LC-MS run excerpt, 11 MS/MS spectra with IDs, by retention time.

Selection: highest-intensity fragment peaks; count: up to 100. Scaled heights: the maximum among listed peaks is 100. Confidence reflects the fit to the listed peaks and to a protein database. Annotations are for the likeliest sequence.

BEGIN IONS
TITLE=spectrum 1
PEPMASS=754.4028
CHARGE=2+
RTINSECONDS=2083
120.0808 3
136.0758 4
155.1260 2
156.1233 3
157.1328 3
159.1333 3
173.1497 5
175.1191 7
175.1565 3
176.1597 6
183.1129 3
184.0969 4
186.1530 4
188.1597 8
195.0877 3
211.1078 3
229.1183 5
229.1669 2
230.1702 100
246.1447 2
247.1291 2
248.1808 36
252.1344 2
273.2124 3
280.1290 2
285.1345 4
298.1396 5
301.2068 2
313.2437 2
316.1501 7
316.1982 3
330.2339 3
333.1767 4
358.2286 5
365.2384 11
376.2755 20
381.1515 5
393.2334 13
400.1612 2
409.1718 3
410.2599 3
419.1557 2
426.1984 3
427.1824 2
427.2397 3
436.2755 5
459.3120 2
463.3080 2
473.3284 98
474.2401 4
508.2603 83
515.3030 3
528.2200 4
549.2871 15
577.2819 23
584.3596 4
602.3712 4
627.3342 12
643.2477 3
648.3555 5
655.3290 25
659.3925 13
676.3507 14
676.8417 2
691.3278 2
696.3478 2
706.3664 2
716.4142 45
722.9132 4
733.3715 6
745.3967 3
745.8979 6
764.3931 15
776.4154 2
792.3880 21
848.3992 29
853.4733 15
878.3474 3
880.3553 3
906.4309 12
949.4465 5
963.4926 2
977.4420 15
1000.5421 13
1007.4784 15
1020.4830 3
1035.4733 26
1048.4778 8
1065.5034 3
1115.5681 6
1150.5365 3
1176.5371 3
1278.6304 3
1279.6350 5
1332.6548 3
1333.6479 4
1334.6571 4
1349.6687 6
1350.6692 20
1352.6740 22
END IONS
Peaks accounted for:
F immonium	120.0808
Y immonium	136.0758
internal-HG	195.0877
whole tag	230.1702
internal-FH	285.1345
a1	365.2384
y1	376.2755
internal-HGGE	381.1515
b1	393.2334
internal-DFH	400.1612
y6^2	427.2397
y2	473.3284
b2	508.2603
y8-H2O^2	549.2871
y3-H2O	584.3596
y3	602.3712
a3	627.3342
b3	655.3290
y4	659.3925
y5	716.4142
p-H2O^2	745.3967
p-H2O^2 M+1	745.8979
a4	764.3931
b4	792.3880
y6	853.4733
b6	906.4309
y7	1000.5421
a7	1007.4784
b7	1035.4733
y8	1115.5681
Proposed peptides:
#1 [TMT6plex]-YDFHGGEPK[TMT6plex] (99%)

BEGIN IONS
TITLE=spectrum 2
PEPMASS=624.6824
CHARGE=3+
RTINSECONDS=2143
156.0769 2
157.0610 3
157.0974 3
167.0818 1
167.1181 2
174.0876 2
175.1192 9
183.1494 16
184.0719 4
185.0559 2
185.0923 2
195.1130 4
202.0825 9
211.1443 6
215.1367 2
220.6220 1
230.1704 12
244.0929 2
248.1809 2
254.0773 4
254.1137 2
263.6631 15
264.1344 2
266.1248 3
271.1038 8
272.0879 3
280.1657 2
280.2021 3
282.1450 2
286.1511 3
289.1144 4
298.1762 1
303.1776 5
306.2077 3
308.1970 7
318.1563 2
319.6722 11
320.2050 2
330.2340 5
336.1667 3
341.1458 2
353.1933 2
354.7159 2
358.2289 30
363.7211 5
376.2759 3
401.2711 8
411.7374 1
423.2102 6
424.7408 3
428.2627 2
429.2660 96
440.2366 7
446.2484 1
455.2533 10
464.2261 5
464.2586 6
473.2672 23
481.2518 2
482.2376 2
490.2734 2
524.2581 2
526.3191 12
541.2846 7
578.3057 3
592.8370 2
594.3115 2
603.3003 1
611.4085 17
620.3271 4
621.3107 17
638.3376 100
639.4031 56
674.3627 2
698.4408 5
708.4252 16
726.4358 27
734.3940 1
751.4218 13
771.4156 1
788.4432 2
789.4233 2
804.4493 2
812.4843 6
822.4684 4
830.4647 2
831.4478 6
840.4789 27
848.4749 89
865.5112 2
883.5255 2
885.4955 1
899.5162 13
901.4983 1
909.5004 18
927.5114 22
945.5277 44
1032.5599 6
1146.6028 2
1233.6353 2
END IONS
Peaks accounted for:
internal-SP-CO	157.0974
internal-SP-H2O	167.0818
internal-PP-CO	167.1181
internal-SN-CO	174.0876
y1	175.1192
internal-PI-CO	183.1494
internal-SN-H2O	184.0719
internal-SP	185.0923
internal-PP	195.1130
internal-SN	202.0825
internal-PI	211.1443
y3^2	220.6220
whole tag	230.1704
internal-SPP-H2O	264.1344
internal-HQ	266.1248
internal-SNS-H2O	271.1038
internal-PIS-H2O	280.1657
internal-SPP	282.1450
y2-NH3	286.1511
internal-SNS	289.1144
internal-PIS	298.1762
y2	303.1776
internal-PPI	308.1970
internal-PTH-H2O	318.1563
y5^2	319.6722
a1	330.2340
internal-PTH	336.1667
b1	358.2289
a2	401.2711
y3-NH3	423.2102
y7^2	424.7408
b2	429.2660
y3	440.2366
internal-PTHQ	464.2261
y8-H2O^2	464.2586
y8^2	473.2672
y4-NH3	524.2581
b3	526.3191
y4	541.2846
a4	611.4085
y5-H2O	620.3271
y5-NH3	621.3107
y5	638.3376
b4	639.4031
internal-PIPTHQ	674.3627
a5	698.4408
b5-H2O	708.4252
b5	726.4358
y6-NH3	734.3940
y6	751.4218
a6	812.4843
b6-H2O	822.4684
y7-H2O	830.4647
y7-NH3	831.4478
b6	840.4789
y7	848.4749
a7	899.5162
b7-H2O	909.5004
b7	927.5114
y8	945.5277
y9	1032.5599
y10	1146.6028
y11	1233.6353
Proposed peptides:
#1 [TMT6plex]-QAPISNSPPIPTHQR (99%)

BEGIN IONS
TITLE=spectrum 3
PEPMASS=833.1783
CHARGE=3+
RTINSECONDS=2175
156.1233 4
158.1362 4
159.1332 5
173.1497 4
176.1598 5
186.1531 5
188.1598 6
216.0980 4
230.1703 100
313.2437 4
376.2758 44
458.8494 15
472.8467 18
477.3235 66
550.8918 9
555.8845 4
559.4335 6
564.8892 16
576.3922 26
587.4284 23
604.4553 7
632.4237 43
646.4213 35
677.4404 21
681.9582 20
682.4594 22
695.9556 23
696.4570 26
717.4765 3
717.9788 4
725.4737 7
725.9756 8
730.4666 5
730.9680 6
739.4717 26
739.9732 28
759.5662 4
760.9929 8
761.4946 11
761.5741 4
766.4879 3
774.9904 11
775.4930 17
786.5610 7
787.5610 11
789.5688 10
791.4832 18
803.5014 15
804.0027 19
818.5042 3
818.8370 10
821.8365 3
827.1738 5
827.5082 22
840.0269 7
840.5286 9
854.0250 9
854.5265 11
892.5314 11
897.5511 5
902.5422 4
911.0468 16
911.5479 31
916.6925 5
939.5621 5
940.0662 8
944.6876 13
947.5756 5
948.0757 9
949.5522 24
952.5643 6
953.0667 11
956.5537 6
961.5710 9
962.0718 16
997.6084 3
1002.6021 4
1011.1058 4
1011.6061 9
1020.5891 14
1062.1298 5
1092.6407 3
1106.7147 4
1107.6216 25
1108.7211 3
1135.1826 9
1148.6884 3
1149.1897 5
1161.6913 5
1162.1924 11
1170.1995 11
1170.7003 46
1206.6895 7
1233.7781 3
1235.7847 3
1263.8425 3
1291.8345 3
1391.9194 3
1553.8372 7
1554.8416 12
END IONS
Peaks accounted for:
internal-TN	216.0980
whole tag	230.1703
y1	376.2758
b2^2	472.8467
y2	477.3235
b4-H2O^2	555.8845
a1	559.4335
b4^2	564.8892
y3	576.3922
b1	587.4284
b5^2	646.4213
y4	677.4404
b6^2	695.9556
b6^2 M+1	696.4570
b7-H2O^2	730.4666
b7-H2O^2 M+1	730.9680
b7^2	739.4717
b7^2 M+1	739.9732
b8^2	774.9904
b8^2 M+1	775.4930
y5	791.4832
b9^2	803.5014
b9^2 M+1	804.0027
p-H2O^3	827.1738
p-NH3^3	827.5082
b10^2	854.0250
b10^2 M+1	854.5265
y6	892.5314
b11^2	911.0468
b11^2 M+1	911.5479
a2	916.6925
b2	944.6876
y7	949.5522
b12-H2O^2	952.5643
b12-H2O^2 M+1	953.0667
b12^2	961.5710
b12^2 M+1	962.0718
b13^2	1011.1058
b13^2 M+1	1011.6061
y8	1020.5891
y9	1107.6216
y10	1206.6895
a5	1263.8425
b5	1291.8345
y13	1553.8372
y13 M+1	1554.8416
Proposed peptides:
#1 [TMT6plex]-K[TMT6plex]K[TMT6plex]PSYVSAGTNTVTK[TMT6plex] (99%)

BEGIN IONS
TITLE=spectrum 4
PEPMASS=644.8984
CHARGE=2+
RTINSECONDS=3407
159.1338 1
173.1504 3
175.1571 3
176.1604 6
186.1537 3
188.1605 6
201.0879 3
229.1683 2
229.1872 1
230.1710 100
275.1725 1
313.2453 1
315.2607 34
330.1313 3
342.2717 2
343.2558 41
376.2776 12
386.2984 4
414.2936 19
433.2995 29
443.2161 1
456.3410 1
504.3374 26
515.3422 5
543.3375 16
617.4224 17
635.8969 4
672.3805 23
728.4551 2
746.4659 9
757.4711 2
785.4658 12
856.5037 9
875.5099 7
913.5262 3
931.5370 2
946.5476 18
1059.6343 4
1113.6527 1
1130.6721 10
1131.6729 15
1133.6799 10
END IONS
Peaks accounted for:
internal-AE	201.0879
whole tag	230.1710
a1	315.2607
internal-AEE	330.1313
b1	343.2558
y1	376.2776
a2	386.2984
b2	414.2936
y2	433.2995
internal-AEEL	443.2161
y3	504.3374
a3	515.3422
b3	543.3375
y4	617.4224
p-H2O^2	635.8969
b4	672.3805
y5-H2O	728.4551
y5	746.4659
a5	757.4711
b5	785.4658
b6	856.5037
y6	875.5099
b7	913.5262
y7	946.5476
Proposed peptides:
#1 [TMT6plex]-IAEELAGK[TMT6plex] (99%)

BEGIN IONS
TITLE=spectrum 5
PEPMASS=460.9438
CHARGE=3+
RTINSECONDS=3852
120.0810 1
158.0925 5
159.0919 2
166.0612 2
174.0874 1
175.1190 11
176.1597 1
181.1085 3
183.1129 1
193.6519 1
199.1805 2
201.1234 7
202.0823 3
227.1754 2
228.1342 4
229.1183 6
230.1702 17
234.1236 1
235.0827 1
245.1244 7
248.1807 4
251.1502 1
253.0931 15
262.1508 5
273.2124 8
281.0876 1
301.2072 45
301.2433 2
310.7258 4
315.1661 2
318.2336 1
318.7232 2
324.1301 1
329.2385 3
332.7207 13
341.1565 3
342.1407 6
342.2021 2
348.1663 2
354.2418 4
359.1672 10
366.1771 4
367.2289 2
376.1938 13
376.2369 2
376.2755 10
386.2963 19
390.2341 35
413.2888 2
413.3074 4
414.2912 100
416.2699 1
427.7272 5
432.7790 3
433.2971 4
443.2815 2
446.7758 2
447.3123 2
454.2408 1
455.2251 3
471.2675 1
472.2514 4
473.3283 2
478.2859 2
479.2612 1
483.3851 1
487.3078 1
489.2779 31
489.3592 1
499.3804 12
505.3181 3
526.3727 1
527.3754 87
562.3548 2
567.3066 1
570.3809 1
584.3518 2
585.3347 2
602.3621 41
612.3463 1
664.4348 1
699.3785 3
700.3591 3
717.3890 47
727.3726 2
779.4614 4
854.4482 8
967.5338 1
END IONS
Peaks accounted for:
y1-NH3	158.0925
internal-NS-CO	174.0874
y1	175.1190
internal-II-CO	199.1805
internal-DI-CO	201.1234
internal-NS	202.0823
internal-II	227.1754
internal-LN	228.1342
internal-DI	229.1183
whole tag	230.1702
y2-NH3	245.1244
internal-IH	251.1502
internal-HD	253.0931
y2	262.1508
a1	273.2124
b1	301.2072
internal-LNS	315.1661
b4^2	332.7207
internal-DIL	342.2021
y3-NH3	359.1672
internal-IHD	366.1771
y3	376.1938
a2	386.2963
b5^2	390.2341
b2	414.2912
y7^2	427.7272
b6^2	446.7758
y4-H2O	471.2675
y4-NH3	472.2514
internal-IIHD	479.2612
y4	489.2779
a3	499.3804
b3	527.3754
y5-H2O	584.3518
y5-NH3	585.3347
y5	602.3621
b4	664.4348
y6-H2O	699.3785
y6-NH3	700.3591
y6	717.3890
b5	779.4614
y7	854.4482
y8	967.5338
Proposed peptides:
#1 [TMT6plex]-AIIHDILNSR (99%)

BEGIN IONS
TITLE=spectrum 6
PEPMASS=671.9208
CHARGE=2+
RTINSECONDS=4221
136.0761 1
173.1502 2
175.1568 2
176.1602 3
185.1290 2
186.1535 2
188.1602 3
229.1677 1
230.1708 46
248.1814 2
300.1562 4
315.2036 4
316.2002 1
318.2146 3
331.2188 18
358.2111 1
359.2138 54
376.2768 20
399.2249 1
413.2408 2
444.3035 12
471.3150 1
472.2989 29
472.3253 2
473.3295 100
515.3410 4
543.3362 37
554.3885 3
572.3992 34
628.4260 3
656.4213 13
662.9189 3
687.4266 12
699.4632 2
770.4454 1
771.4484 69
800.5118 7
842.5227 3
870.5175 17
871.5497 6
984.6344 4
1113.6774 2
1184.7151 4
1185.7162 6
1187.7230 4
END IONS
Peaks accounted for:
internal-IA	185.1290
whole tag	230.1708
internal-AID	300.1562
a1	331.2188
b1	359.2138
y1	376.2768
internal-AIDV	399.2249
internal-IAID	413.2408
a2	444.3035
b2	472.2989
y2	473.3295
a3	515.3410
b3	543.3362
y3-H2O	554.3885
y3	572.3992
a4	628.4260
b4	656.4213
p-H2O^2	662.9189
y4	687.4266
b5	771.4484
y5	800.5118
a6	842.5227
b6	870.5175
y6	871.5497
y7	984.6344
Proposed peptides:
#1 [TMT6plex]-EIAIDVPK[TMT6plex] (99%)

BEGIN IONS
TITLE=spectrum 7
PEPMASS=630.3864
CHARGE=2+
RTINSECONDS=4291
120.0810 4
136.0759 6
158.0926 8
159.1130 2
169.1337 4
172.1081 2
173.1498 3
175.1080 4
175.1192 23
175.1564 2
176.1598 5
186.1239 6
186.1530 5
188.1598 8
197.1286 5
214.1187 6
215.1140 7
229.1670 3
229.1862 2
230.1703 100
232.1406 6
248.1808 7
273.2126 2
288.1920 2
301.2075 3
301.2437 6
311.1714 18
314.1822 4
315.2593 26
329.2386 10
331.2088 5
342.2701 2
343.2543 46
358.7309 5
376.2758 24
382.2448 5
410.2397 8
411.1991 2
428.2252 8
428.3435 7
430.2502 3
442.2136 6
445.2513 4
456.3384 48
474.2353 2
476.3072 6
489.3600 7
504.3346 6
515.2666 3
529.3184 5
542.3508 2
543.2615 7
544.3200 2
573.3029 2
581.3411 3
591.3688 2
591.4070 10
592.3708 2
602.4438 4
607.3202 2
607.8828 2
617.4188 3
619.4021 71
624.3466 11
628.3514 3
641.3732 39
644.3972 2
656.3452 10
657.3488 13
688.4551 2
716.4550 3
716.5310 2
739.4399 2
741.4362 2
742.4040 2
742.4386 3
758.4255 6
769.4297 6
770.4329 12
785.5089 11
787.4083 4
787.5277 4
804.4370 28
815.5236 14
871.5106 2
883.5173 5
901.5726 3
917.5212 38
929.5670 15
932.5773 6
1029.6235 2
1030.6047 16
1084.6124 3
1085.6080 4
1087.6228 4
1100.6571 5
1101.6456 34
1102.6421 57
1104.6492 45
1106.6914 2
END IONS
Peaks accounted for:
Y immonium	136.0759
y1-NH3	158.0926
internal-PV-CO	169.1337
y1	175.1192
internal-VN-CO	186.1239
internal-PV	197.1286
internal-VN	214.1187
y2-NH3	215.1140
whole tag	230.1703
y2	232.1406
internal-PVN	311.1714
y3-NH3	314.1822
a1	315.2593
y3	331.2088
b1	343.2543
internal-PVNV	410.2397
y4-NH3	428.2252
a2	428.3435
y4	445.2513
b2	456.3384
internal-YPVN	474.2353
y5	544.3200
a3	591.4070
b3	619.4021
y6-NH3	624.3466
y6	641.3732
a4	688.4551
b4	716.4550
y7-NH3	787.4083
a5	787.5277
y7	804.4370
b5	815.5236
a6	901.5726
y8	917.5212
b6	929.5670
Proposed peptides:
#1 [TMT6plex]-LLYPVNVGR (99%)

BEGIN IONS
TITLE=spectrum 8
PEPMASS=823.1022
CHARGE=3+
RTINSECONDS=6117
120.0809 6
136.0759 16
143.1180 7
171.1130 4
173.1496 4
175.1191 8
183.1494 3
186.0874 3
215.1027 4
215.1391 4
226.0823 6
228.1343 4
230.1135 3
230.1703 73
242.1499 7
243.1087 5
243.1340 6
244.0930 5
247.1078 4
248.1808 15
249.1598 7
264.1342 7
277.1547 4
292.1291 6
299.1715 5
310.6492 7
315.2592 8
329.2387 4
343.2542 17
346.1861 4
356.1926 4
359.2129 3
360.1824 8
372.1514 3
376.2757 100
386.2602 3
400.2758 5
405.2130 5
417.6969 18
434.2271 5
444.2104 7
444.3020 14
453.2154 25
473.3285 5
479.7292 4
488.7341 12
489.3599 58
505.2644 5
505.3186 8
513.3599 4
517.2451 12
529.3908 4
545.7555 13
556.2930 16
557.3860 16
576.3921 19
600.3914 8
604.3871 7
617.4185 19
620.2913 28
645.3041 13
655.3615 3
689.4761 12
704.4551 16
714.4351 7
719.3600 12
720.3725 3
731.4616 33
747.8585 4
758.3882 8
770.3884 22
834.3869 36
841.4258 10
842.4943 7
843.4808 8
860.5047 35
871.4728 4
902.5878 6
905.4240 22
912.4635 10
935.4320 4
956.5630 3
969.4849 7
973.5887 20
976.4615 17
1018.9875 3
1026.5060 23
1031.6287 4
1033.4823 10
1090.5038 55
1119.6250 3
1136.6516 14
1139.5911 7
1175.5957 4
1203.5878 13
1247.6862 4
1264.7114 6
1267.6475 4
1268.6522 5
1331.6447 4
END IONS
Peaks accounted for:
Y immonium	136.0759
internal-GI-CO	143.1180
internal-GI	171.1130
internal-AGG	186.0874
internal-DV	215.1027
internal-LE-CO	215.1391
internal-EN-H2O	226.0823
internal-GGI	228.1343
whole tag	230.1703
internal-IQ	242.1499
internal-NQ	243.1087
internal-LE	243.1340
internal-EN	244.0930
internal-YL-CO	249.1598
internal-QY-CO	264.1342
internal-YL	277.1547
internal-QY	292.1291
internal-GIQ	299.1715
internal-NQL	356.1926
internal-ENQ	372.1514
y1	376.2757
internal-IQY	405.2130
b2	434.2271
y2	489.3599
b3	505.2644
b4-CH4SO	556.2930
y3-NH3	600.3914
y3	617.4185
b4	620.2913
b5-CH4SO	655.3615
y4-NH3	714.4351
b5	719.3600
y4	731.4616
b6-CH4SO	770.3884
b6	834.3869
b7-CH4SO	841.4258
y5-H2O	842.4943
y5-NH3	843.4808
y5	860.5047
b7	905.4240
b8-CH4SO	912.4635
y6-NH3	956.5630
b9-CH4SO	969.4849
y6	973.5887
b8	976.4615
b10-CH4SO	1026.5060
b9	1033.4823
b10	1090.5038
y7-NH3	1119.6250
y7	1136.6516
b11-CH4SO	1139.5911
a11	1175.5957
b11	1203.5878
y8-NH3	1247.6862
y8	1264.7114
b12-CH4SO	1267.6475
b12-CH4SO M+1	1268.6522
b12	1331.6447
Proposed peptides:
#1 [TMT6plex]-GM[Oxidation]ADVDAAGGIQYLENQLK[TMT6plex] (99%)

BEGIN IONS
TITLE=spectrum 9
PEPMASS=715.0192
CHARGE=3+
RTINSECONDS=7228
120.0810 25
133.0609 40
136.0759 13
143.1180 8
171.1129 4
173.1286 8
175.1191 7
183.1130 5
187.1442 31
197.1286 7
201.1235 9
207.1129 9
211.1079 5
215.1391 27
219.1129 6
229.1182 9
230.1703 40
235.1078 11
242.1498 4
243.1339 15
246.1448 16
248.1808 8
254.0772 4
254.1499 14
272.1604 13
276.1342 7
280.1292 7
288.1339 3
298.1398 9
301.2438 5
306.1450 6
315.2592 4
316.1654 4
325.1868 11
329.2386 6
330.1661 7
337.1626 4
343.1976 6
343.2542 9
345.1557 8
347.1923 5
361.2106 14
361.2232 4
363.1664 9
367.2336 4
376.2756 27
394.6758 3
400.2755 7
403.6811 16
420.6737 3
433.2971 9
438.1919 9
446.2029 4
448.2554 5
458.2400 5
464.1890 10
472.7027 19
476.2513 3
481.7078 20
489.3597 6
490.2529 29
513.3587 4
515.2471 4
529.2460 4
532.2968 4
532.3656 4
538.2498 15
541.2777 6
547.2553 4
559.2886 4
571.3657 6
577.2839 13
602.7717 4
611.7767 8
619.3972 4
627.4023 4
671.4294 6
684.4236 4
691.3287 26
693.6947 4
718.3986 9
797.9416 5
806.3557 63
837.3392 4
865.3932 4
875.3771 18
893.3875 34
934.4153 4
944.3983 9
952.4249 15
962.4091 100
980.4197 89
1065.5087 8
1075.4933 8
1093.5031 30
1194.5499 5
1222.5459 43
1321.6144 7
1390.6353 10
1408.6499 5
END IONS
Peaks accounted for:
F immonium	120.0810
y1	133.0609
internal-GI-CO	143.1180
internal-GI	171.1129
internal-SL-CO	173.1286
internal-SL-H2O	183.1130
internal-IT-CO	187.1442
internal-IT-H2O	197.1286
internal-SL	201.1235
internal-SF-CO	207.1129
internal-IT	215.1391
internal-FA	219.1129
y2-NH3	229.1182
whole tag	230.1703
internal-SF	235.1078
internal-AGI	242.1498
internal-LE	243.1339
y2	246.1448
internal-GIT-H2O	254.1499
internal-GIT	272.1604
internal-FAG	276.1342
internal-SFA-H2O	288.1339
internal-SFA	306.1450
y3-NH3	330.1661
internal-AGIT	343.1976
y3	347.1923
b1	361.2106
internal-SFAG	363.1664
b2	490.2529
b3	577.2839
b4	691.3287
b5	806.3557
a6	865.3932
b6-H2O	875.3771
b6	893.3875
a7	952.4249
b7-H2O	962.4091
b7	980.4197
a8	1065.5087
b8-H2O	1075.4933
b8	1093.5031
a9	1194.5499
b9	1222.5459
b10	1321.6144
b11-H2O	1390.6353
b11	1408.6499
Proposed peptides:
#1 [TMT6plex]-MESNDSSLEVSFAGITLN (99%)

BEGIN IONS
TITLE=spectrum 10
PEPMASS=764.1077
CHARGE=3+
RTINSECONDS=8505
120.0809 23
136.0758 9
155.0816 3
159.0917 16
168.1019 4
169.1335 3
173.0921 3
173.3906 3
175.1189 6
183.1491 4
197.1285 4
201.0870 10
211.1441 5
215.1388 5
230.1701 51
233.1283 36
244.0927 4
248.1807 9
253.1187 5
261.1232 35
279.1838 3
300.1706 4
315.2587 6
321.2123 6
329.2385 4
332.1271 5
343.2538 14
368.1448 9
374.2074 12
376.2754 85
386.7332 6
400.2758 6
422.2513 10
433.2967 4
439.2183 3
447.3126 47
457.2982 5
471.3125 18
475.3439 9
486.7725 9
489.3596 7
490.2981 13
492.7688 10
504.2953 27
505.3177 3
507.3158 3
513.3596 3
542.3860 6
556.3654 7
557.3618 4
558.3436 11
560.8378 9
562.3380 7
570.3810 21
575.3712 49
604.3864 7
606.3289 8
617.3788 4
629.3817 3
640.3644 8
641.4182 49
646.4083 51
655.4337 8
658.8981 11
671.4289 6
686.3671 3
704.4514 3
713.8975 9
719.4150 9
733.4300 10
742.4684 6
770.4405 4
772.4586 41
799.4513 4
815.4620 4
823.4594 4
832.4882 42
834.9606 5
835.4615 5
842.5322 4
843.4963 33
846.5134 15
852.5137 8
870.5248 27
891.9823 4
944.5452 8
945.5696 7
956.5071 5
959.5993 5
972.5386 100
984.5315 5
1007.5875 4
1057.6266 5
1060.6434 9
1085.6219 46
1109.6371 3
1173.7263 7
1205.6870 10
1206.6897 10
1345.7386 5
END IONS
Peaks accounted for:
Y immonium	136.0758
W immonium	159.0917
internal-AE-CO	173.0921
internal-LP-CO	183.1491
internal-AE	201.0870
internal-LP	211.1441
whole tag	230.1701
internal-PY-CO	233.1283
internal-PY	261.1232
internal-IW	300.1706
a1	315.2587
internal-MAE	332.1271
b1	343.2538
internal-LPY	374.2074
y1	376.2754
y2	447.3126
b2	471.3125
a3	542.3860
y3-H2O	557.3618
y3-NH3	558.3436
b3	570.3810
y3	575.3712
y4-NH3	629.3817
b4	641.4182
y4	646.4083
b5	772.4586
y5-NH3	815.4620
y5	832.4882
b6	843.4963
a7	944.5452
y6	945.5696
b7	972.5386
a8	1057.6266
b8	1085.6219
y8	1205.6870
y8 M+1	1206.6897
b10	1345.7386
Proposed peptides:
#1 [TMT6plex]-LQVAMAELPYIWAQAK[TMT6plex] (99%)

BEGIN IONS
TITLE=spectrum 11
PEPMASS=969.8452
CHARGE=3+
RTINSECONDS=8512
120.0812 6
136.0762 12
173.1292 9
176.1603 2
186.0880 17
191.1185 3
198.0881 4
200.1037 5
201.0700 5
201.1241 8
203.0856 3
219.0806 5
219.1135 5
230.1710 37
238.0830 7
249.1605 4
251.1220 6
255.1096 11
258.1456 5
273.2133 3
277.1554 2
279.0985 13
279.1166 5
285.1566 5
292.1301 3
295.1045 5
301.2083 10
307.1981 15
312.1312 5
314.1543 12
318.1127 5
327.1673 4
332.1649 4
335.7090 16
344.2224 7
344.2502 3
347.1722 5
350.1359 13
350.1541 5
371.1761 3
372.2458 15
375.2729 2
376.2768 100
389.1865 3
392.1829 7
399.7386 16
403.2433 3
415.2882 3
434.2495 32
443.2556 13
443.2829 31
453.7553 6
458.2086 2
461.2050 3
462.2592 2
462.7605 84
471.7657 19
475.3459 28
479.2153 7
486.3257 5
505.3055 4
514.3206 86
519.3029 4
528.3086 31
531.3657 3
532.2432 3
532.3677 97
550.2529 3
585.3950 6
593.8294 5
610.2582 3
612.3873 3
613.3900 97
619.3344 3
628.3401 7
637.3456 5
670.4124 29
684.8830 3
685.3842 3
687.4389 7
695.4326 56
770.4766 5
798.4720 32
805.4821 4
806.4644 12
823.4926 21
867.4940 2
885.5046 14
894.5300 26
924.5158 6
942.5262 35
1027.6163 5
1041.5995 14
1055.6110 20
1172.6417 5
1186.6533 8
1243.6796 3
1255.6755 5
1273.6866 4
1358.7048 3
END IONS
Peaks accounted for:
F immonium	120.0812
Y immonium	136.0762
internal-SL-CO	173.1292
internal-GQ	186.0880
internal-FA-CO	191.1185
internal-AQ	200.1037
internal-MS-H2O	201.0700
internal-SL	201.1241
internal-AM	203.0856
internal-MS	219.0806
internal-FA	219.1135
whole tag	230.1710
internal-LY-CO	249.1605
internal-MF-CO	251.1220
internal-SGL	258.1456
a1	273.2133
internal-LY	277.1554
internal-YD	279.0985
internal-MF	279.1166
internal-VGQ	285.1566
internal-QY	292.1301
b1	301.2083
internal-LMS-H2O	314.1543
internal-DAM	318.1127
internal-LMS	332.1649
a2	344.2502
internal-FAQ	347.1722
internal-YDA	350.1359
internal-AMF	350.1541
b2	372.2458
y1	376.2768
internal-SGLM	389.1865
internal-LYD	392.1829
a3	415.2882
b3	443.2829
y2	475.3459
internal-SLYD	479.2153
a4	486.3257
b4	514.3206
y3	532.3677
a5	585.3950
b5	613.3900
b6	670.4124
y4	695.4326
a7	770.4766
b7	798.4720
y5-NH3	806.4644
y5	823.4926
b8-H2O	867.4940
b8	885.5046
y6	894.5300
b9-H2O	924.5158
b9	942.5262
a10	1027.6163
y7	1041.5995
b10	1055.6110
y8	1172.6417
b11	1186.6533
y9	1243.6796
b12-H2O	1255.6755
b12	1273.6866
y10	1358.7048
Proposed peptides:
#1 [TMT6plex]-AAAAVGQSGLMSLYDAMFAQYGVK[TMT6plex] (99%)

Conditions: Organism of origin: Drosophila melanogaster. Recorded for this sample: run type: fraction series; strain: w1118; material: thorax (skeletal muscle), male; mixed conditions: age 1 week and 8 weeks; fraction: 15. Peptides were generated by digestion with trypsin. Mass spectrometer Orbitrap Fusion, fragmentation HCD.